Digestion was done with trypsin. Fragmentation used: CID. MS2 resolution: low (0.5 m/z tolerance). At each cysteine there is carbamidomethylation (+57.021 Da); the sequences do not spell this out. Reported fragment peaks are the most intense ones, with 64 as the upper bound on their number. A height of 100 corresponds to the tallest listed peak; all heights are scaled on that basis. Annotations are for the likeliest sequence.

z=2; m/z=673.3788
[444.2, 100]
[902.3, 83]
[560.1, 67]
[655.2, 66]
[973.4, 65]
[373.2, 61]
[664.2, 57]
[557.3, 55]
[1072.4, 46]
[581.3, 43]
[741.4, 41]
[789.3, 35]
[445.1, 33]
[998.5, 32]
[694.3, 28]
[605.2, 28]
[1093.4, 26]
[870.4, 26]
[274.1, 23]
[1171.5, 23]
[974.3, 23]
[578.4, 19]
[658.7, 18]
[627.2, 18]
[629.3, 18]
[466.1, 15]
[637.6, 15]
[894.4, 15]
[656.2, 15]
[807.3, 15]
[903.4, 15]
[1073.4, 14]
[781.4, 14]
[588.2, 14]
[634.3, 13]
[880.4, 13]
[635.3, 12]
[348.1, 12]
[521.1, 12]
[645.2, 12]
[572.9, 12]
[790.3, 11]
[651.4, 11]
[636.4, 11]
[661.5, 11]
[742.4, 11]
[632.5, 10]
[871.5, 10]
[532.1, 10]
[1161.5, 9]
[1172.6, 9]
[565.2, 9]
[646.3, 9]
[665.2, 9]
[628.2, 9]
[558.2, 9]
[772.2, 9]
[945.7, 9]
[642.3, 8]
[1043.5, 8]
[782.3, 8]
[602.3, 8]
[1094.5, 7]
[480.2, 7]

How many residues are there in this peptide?
Its length is 12 residues.

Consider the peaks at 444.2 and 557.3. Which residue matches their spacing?
Between the peaks lies a gap of 113.1, matching leucine or isoleucine (L/I), for which the residue mass is 113.1.

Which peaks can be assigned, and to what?
274.1 → y2 +VR
373.2 → y3 +V
444.2 → y4 +A
557.3 → y5 +L
741.4 → y7 +AL
870.4 → y8 +E
998.5 → y9 +Q
1161.5 → y10 +M(+31.99)
581.3 → y10^2+
348.1 → b3 +ALM(+31.99)
605.2 → b5 +QE
789.3 → b7 +AL
902.3 → b8 +L
973.4 → b9 +A
1072.4 → b10 +V
1171.5 → b11 +V
772.2 → b7-NH3
664.2 → parent-H2O^2+
445.1 → y4 isotope
558.2 → y5 isotope
742.4 → y7 isotope
790.3 → b7 isotope
871.5 → y8 isotope
903.4 → b8 isotope
974.3 → b9 isotope
1073.4 → b10 isotope
1172.6 → b11 isotope

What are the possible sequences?
ALM(+31.99)QEALLAVVR
Reliability: 90%

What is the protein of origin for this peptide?
Leucine--tRNA ligase (leuS, Q8XBN8), residues 748 to 759.

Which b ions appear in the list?
b3, b5, b7, b8, b9, b10 and b11.

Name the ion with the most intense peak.
m/z 444.2 is due to y4, that is, the last 4 residues (AVVR), charge 1+.

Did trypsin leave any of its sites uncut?
No site was missed.